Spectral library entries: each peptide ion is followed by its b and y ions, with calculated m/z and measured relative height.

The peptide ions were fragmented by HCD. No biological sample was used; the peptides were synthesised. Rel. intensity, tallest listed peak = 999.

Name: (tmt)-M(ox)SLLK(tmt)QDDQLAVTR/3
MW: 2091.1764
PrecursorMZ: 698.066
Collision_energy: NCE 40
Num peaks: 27
175.119 689 y1
276.167 160 y2
375.235 90 y3
377.206 50 b1
446.272 150 y4
464.238 40 b2
524.335 80 b5 2+
559.356 110 y5
577.322 50 b3
588.365 20 b6 2+
645.878 30 b7 2+
687.415 999 y6
690.406 30 b4
701.896 120 y10 2+
703.392 130 b8 2+
758.438 130 y11 2+
767.421 130 b9 2+
802.442 629 y7
814.980 450 y12 2+
823.963 30 b10 2+
858.496 280 y13 2+
859.482 110 b11 2+
917.469 200 y8
1045.527 240 y9
1402.785 50 y10
1515.869 20 y11
1717.956 90 b11

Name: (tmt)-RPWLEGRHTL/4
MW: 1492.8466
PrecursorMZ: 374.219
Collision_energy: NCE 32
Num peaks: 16
132.102 389 y1
193.639 208 b1 2+
233.150 236 y2
292.169 291 y5 2+
335.205 222 b3 2+
375.556 943 b7 3+
386.271 97 b1
391.747 180 b4 2+
421.242 638 b8 3+
454.925 125 b9 3+
456.269 527 b5 2+
484.779 236 b6 2+
562.830 999 b7 2+
583.331 97 y5
712.374 125 y6
911.530 42 b5

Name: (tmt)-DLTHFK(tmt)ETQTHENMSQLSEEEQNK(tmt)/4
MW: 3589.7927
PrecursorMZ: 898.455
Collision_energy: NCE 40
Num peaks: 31
345.197 999 b1
348.698 130 b4 2+
376.276 979 y1
400.910 60 b6 3+
443.924 130 b7 3+
458.281 370 b2
477.606 80 b8 3+
490.319 769 y2
520.292 300 b9 3+
553.975 70 b10 3+
559.329 430 b3
599.661 250 b11 3+
600.861 270 b6 2+
618.377 569 y3
642.676 430 b12 3+
665.382 400 b7 2+
680.690 819 b13 3+
696.388 360 b4
715.906 220 b8 2+
747.420 460 y4
753.381 160 b15 3+
779.935 719 b9 2+
830.459 430 b10 2+
843.456 160 b5
876.462 360 y5
898.988 210 b11 2+
963.510 80 b12 2+
1005.505 120 y6
1020.531 110 b13 2+
1092.537 320 y7
1205.621 110 y8

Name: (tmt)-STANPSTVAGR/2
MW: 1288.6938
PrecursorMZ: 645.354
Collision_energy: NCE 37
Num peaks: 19
175.119 539 y1
232.140 70 y2
303.178 90 y3
317.202 260 b1
402.246 60 y4
418.250 200 b2
489.287 290 b3
503.294 40 y5
590.326 60 y6
603.330 999 b4
687.378 579 y7
700.383 40 b5
787.415 130 b6
801.421 250 y8
872.458 280 y9
888.462 370 b7
973.506 430 y10
987.531 160 b8
1058.568 130 b9

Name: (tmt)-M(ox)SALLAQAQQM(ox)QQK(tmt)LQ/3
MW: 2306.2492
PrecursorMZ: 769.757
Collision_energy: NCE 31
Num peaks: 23
147.076 220 y1
260.160 160 y2
377.206 20 b1
464.238 20 b2
510.789 60 y6 2+
535.275 160 b3
574.818 40 y7 2+
617.418 500 y3
648.359 859 b4
738.396 80 y10 2+
745.477 360 y4
761.443 999 b5
832.480 639 b6
873.536 360 y5
960.539 420 b7
1020.571 180 y6
1024.555 40 b14 2+
1031.576 280 b8
1148.630 140 y7
1159.634 140 b9
1276.688 60 y8
1287.693 40 b10
1347.725 40 y9

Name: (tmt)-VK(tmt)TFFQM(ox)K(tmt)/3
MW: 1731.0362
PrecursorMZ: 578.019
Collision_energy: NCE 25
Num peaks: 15
326.189 110 y3 2+
329.239 200 b1
343.752 210 b2 2+
376.276 340 y1
394.276 270 b3 2+
399.723 110 y4 2+
467.810 999 b4 2+
523.311 330 y2
541.344 619 b5 2+
605.373 769 b6 2+
651.370 340 y3
678.891 210 b7 2+
702.410 200 y7 2+
798.438 290 y4
1081.681 90 b5

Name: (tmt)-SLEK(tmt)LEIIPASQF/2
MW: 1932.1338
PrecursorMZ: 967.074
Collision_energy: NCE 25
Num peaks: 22
294.145 40 y2
381.177 50 y3
549.267 939 y5
559.329 40 b3
579.860 80 b6 2+
636.402 230 b7 2+
662.351 140 y6
692.944 999 b8 2+
741.471 50 b9 2+
775.435 10 y7
776.989 240 b10 2+
820.505 200 b11 2+
884.535 330 b12 2+
904.477 10 y8
916.587 20 b4
1029.671 40 b5
1158.714 60 b6
1271.797 170 b7
1374.819 10 y10
1384.882 609 b8
1552.971 10 b10
1640.004 10 b11

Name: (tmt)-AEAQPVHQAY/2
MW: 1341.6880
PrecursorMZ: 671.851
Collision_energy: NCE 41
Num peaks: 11
182.081 50 y1
301.207 50 b1
430.250 180 b2
481.766 40 b7 2+
501.287 280 b3
518.236 20 y4
545.796 20 b8 2+
629.346 999 b4
726.398 160 b5
825.467 340 b6
962.526 10 b7

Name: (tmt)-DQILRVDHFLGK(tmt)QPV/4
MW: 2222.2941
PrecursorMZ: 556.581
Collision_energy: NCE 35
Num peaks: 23
118.086 20 y1
215.139 460 y2
345.197 60 b1
402.898 150 b8 3+
428.266 20 b5 2+
435.784 10 y6 2+
451.921 100 b9 3+
473.256 30 b2
489.615 30 b10 3+
508.623 40 b11 3+
508.966 30 y11 3+
535.314 769 b7 2+
586.340 20 b3
603.843 999 b8 2+
627.709 290 b12 3+
670.395 410 b13 3+
677.377 180 b9 2+
700.456 20 y4
733.919 20 b10 2+
757.477 150 y5
762.430 20 b11 2+
762.946 10 y11 2+
870.561 40 y6

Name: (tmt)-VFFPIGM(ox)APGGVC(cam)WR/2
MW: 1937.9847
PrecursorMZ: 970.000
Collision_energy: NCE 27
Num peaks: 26
175.119 90 y1
329.239 689 b1
361.198 30 y2
476.307 579 b2
521.229 40 y3
620.297 10 y4
623.375 999 b3
658.816 120 y12 2+
677.319 10 y5
720.428 30 b4
732.350 60 y13 2+
734.340 10 y6
805.884 20 y14 2+
831.393 180 y7
833.512 130 b5
890.534 40 b6
902.430 70 y8
1037.569 30 b7
1049.466 20 y9
1106.487 60 y10
1108.606 60 b8
1219.571 10 y11
1316.624 200 y12
1418.770 10 b12
1463.692 40 y13
1610.761 40 y14